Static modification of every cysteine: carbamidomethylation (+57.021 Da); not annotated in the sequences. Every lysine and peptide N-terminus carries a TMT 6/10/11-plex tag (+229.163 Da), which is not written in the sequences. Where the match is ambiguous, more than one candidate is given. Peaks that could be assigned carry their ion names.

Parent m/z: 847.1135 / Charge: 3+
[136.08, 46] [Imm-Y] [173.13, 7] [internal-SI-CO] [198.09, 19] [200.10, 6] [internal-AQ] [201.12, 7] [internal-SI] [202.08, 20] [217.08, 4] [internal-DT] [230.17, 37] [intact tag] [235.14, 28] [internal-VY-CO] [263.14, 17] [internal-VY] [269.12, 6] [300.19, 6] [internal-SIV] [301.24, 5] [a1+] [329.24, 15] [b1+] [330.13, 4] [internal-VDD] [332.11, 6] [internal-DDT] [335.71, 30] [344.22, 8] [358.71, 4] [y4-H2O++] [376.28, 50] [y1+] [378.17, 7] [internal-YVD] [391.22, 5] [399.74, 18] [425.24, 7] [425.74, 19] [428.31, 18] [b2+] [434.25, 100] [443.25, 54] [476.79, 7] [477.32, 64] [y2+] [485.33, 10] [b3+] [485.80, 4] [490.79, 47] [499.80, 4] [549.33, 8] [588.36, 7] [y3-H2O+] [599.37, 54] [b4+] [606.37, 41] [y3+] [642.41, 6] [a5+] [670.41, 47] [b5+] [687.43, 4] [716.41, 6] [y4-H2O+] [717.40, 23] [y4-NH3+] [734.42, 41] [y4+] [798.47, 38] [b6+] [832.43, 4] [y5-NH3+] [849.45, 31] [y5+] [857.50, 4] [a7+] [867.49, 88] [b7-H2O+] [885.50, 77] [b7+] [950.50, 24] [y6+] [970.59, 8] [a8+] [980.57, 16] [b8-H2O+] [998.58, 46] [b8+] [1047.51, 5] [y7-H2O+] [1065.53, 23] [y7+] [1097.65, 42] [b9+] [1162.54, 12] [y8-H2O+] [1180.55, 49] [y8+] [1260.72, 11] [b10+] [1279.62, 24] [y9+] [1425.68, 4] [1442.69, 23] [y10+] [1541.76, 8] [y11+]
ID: VVGNAQSIVYVDDTDQETK (0.99)
Mods: only the fixed ones; Elemental formula: C104[13C]8H181N25[15N]2O39; Precursor error: -1.3 ppm; Order not fixed by the main ion series: none

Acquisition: Sample organism: Chryseobacterium sp. P567. The sample: strain: WX1; material: cells; time: 24 h; medium: doxycycline degradation medium. The peptides come from proteins digested with trypsin. Data were collected with HCD fragmentation on Orbitrap Exploris 480.